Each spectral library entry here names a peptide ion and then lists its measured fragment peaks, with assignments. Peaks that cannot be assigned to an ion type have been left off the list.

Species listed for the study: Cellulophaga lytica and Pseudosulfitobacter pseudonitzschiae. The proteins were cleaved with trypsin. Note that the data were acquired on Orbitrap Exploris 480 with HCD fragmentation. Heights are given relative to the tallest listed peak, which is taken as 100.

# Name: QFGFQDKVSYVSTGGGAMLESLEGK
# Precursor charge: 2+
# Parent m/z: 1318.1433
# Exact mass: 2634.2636
mz=120.081 int=6 = F immonium
mz=129.102 int=4 = y1-H2O
mz=204.134 int=10 = y2
mz=248.140 int=2 = a2
mz=276.135 int=4 = b2
mz=315.167 int=6 = y3-H2O
mz=333.180 int=9 = y3
mz=372.188 int=2 = internal QDK
mz=446.261 int=8 = y4
mz=448.183 int=2 = internal GFQD
mz=462.210 int=2 = b4-H2O
mz=463.199 int=7 = b4-NH3
mz=480.223 int=4 = b4
mz=533.293 int=23 = y5
mz=590.273 int=2 = b5-H2O
mz=591.260 int=4 = b5-NH3
mz=608.282 int=3 = b5
mz=644.326 int=2 = y6-H2O
mz=662.336 int=13 = y6
mz=705.298 int=6 = b6-H2O
mz=706.287 int=7 = b6-NH3
mz=723.311 int=5 = b6
mz=775.420 int=11 = y7
mz=833.398 int=3 = b7-H2O
mz=834.385 int=3 = b7-NH3
mz=851.408 int=5 = b7
mz=865.417 int=2 = b17(2+)
mz=906.460 int=9 = y8
mz=922.478 int=2 = a8
mz=932.461 int=4 = b8-H2O
mz=933.450 int=16 = b8-NH3
mz=950.472 int=14 = b8
mz=956.990 int=4 = y19(2+)
mz=977.504 int=3 = y9
mz=1019.497 int=2 = b9-H2O
mz=1020.480 int=6 = b9-NH3
mz=1034.520 int=4 = y10
mz=1037.503 int=5 = b9
mz=1078.523 int=2 = y21(2+)
mz=1091.542 int=5 = y11
mz=1148.563 int=13 = y12
mz=1152.061 int=2 = b22(2+)
mz=1180.579 int=6 = y23(2+)
mz=1181.076 int=10 = y23(2+) iso1
mz=1183.552 int=4 = b10-NH3
mz=1200.575 int=5 = b10
mz=1208.078 int=3 = b23-NH3(2+)
mz=1245.591 int=2 = y24-NH3(2+)
mz=1249.614 int=8 = y13
mz=1281.632 int=3 = b11-H2O
mz=1282.615 int=8 = b11-NH3
mz=1299.641 int=8 = b11
mz=1309.143 int=25 = precursor-H2O(2+)
mz=1309.638 int=100 = precursor-NH3(2+)
mz=1336.641 int=29 = y14
mz=1435.712 int=11 = y15
mz=1598.775 int=6 = y16
mz=1685.814 int=15 = y17
mz=1784.883 int=4 = y18
Match probability: 99%